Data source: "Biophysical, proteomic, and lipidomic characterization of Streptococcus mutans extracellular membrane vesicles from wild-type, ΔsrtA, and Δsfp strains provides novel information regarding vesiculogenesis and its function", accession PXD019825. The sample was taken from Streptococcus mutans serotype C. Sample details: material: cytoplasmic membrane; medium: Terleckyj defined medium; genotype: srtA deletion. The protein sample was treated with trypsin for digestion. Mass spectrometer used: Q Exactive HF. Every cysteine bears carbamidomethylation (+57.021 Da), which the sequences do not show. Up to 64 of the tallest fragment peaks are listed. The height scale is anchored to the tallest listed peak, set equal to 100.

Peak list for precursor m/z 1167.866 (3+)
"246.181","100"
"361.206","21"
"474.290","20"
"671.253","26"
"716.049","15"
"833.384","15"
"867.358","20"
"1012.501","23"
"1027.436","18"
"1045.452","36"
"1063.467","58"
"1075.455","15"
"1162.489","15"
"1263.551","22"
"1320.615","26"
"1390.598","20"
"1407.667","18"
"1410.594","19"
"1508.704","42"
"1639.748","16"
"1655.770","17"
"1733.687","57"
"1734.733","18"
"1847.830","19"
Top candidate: LDSYASSHTTPDDLDDIFTSGNHNNFYLDVK [very likely]
Explained intensity: 71%
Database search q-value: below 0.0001
From protein: TcaA 4th domain-containing protein (IGS65_005415, A0AAX1JZY9)
Species: Streptococcus mutans
Precursor neutral mass: 3500.576 Da
Residues the ladder does not order: L1-T10, P11-D16, G21-H23, N24-Y27, V30-K31
Fragment annotation: 246.181 y2+, 361.206 y3+, 474.290 y4+, 671.253 PDDLDD internal, 867.358 b16++, 1012.501 y8+, 1045.452 b10-H2O+, 1063.467 b10+, 1320.615 y11+, 1407.667 y12+, 1508.704 y13+, 1655.770 y14+, 1733.687 b16+